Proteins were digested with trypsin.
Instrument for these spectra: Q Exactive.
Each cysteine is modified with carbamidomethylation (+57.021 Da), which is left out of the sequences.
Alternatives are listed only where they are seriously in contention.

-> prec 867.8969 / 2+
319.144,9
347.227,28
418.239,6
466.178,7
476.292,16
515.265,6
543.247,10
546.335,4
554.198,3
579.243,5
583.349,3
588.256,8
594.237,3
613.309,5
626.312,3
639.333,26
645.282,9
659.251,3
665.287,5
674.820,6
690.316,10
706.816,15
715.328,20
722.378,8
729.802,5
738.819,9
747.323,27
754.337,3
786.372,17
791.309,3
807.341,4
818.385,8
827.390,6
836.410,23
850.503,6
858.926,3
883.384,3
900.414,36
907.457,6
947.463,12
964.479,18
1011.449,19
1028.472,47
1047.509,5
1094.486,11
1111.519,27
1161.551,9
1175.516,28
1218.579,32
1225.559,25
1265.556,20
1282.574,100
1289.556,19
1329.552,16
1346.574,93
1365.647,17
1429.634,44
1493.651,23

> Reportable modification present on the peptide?
Yes. Modification(s): oxidation on M7 and oxidation on M10.

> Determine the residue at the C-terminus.
Lysine, K.

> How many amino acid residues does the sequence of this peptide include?
Length: 15 residues.

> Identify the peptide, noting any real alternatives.
AGIFGNM(ox)QNM(ox)YETVK
Match probability: 99%

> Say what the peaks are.
347.227 y3, 639.333 y5, 786.372 y6, 900.414 y7, 1028.472 y8, 1175.516 y9, 588.256 y9 2+, 1289.556 y10, 645.282 y10 2+, 1346.574 y11, 1493.651 y12, 747.323 y12 2+, 722.378 y6-CH4SO, 883.384 y7-NH3, 964.479 y8-CH4SO, 1011.449 y8-NH3, 579.243 y9-H2O 2+, 1225.559 y10-CH4SO, 1282.574 y11-CH4SO, 1329.552 y11-NH3, 665.287 y11-NH3 2+, 715.328 y12-CH4SO 2+, 738.819 y12-NH3 2+, 543.247 b6-NH3, 466.178 internal FGNM(ox)

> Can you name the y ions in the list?
y3, y5, y6, y7, y8, y9, y10, y11 and y12.